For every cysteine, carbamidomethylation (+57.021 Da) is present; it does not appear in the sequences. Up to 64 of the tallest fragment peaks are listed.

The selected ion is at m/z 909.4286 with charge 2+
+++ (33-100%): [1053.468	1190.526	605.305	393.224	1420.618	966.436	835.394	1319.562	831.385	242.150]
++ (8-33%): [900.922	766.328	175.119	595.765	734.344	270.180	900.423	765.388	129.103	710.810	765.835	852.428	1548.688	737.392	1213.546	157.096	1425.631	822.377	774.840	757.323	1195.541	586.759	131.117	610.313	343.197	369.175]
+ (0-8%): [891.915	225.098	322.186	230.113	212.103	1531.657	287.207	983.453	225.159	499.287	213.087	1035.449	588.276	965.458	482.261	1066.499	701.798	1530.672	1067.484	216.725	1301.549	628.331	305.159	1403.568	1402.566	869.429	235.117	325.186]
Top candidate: GVLQTEHSMTEPDAFR 0.99
Molecular formula: C77H120N22O27S
Mass error: +0.7 ppm
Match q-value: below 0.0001
From protein: Transcriptional regulatory protein PdtaR (FRAAL4619, Q0RGX5)
Taxon: Frankia alni
Neutral mass: 1816.843 Da
Matched peaks: 175.12 y1+, 322.19 y2+, 393.22 y3+, 605.31 y5+, 734.34 y6+, 835.39 y7+, 966.44 y8+, 1053.47 y9+, 1190.53 y10+, 595.77 y10++, 1319.56 y11+, 1420.62 y12+, 710.81 y12++, 1548.69 y13+, 774.84 y13++, 831.39 y14++, 157.10 b2+, 270.18 b3+, 499.29 b5+, 628.33 b6+, 765.39 b7+, 852.43 b8+, 983.45 b9+, 1213.55 b11+, 1425.63 b13+, 822.38 b15++, 305.16 y2-NH3+, 588.28 y5-NH3+, 1035.45 y9-H2O+, 586.76 y10-H2O++, 1301.55 y11-H2O+, 701.80 y12-H2O++, 1530.67 y13-H2O+, 1531.66 y13-NH3+, 765.84 y13-H2O++, 766.33 y13-NH3++, 482.26 b5-NH3+, 610.31 b6-H2O+, 965.46 b9-H2O+, 1066.50 b10-H2O+, 1067.48 b10-NH3+, 1195.54 b11-H2O+, 129.10 a2+, 737.39 a7+, 900.42 precursor-H2O++, 900.92 precursor-NH3++, 212.10 int QT-H2O, 213.09 int PD, 225.10 int HS, 230.11 int QT, 242.15 int LQ, 325.19 int LQT-H2O, 343.20 int LQT

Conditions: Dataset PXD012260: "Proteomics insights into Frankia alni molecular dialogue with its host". Sample species: Frankia alni ACN14a. Recorded for this sample: strain: ACN14a. Proteolysis: trypsin. Spectrometer: Q Exactive.